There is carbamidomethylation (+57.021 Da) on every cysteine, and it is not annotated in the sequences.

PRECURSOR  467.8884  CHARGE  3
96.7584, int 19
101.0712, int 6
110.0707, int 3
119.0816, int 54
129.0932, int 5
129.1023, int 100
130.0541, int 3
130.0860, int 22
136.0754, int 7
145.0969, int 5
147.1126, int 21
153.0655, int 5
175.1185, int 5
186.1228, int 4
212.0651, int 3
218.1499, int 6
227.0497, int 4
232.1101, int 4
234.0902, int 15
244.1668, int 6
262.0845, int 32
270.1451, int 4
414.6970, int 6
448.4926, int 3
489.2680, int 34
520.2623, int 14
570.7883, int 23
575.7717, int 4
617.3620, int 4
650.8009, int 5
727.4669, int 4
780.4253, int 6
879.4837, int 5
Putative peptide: TCTCVYKPSSAK [secure]
Modified residues: only the fixed ones
Formula: C58H96N16O20S2
Theoretical neutral mass: 1400.6428 Da
Explained intensity: 67%
Cleavages seen: 9 of 11
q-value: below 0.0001
Source protein: Uncharacterized protein (TRIADDRAFT_32445, B3SAV6)
Location: 176-187
Residues the ladder does not order: P8-S10
Peaks accounted for:
147.1126 → y1
218.1499 → y2
489.2680 → y5
617.3620 → y6
780.4253 → y7
879.4837 → y8
520.2623 → y9 2+
570.7883 → y10 2+
650.8009 → y11 2+
262.0845 → b2
129.1023 → y1-H2O
130.0860 → y1-NH3
234.0902 → a2
136.0754 → imm(Y)

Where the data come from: Taxonomy: Trichoplax sp. H2. Recorded for this sample: material: whole animals. Protein digestion was performed with trypsin. The instrument was Q Exactive, and the fragmentation method was HCD.